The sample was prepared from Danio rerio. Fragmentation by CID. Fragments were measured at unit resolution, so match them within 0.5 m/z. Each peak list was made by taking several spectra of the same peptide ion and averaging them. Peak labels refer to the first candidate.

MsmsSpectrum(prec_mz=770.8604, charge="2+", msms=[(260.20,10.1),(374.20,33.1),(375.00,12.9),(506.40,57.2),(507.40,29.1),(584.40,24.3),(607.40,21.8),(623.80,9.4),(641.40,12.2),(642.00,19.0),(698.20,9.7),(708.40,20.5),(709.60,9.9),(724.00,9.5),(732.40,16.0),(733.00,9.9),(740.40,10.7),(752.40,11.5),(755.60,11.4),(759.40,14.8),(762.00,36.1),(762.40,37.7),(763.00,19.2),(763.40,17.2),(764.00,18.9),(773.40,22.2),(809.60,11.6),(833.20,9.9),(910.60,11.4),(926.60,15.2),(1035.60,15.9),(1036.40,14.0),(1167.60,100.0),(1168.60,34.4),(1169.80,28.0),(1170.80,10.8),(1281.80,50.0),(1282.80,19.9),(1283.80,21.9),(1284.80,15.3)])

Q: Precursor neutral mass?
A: 1539.706 Da; that is (m/z − 1.00728) times 2.

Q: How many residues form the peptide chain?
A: Its length is 13 residues.

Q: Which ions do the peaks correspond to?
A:
y4 506.40
y5 +T 607.40
y6 +T 708.40
y7 +T 809.60
y8 +T 910.60
y10 +PC[Carbamidomethyl] 1167.60
y10^2 584.40
y11 +N 1281.80
y11^2 641.40
b2 +C[Carbamidomethyl]V 260.20
b3 +N 374.20
b6 +PC[Carbamidomethyl]T 732.40
b9 +TTT 1035.60
precursor-18^2 762.00
y6+i 709.60
y10+i 1168.60
y11+i 1282.80

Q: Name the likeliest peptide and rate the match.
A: C[Carbamidomethyl]VNPC[Carbamidomethyl]TTTTPYVK, high

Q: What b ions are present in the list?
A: b2, b3, b6 and b9.

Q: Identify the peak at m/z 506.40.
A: m/z 506.40 is labelled y4, which refers to the last 4 residues (PYVK), charge 1+.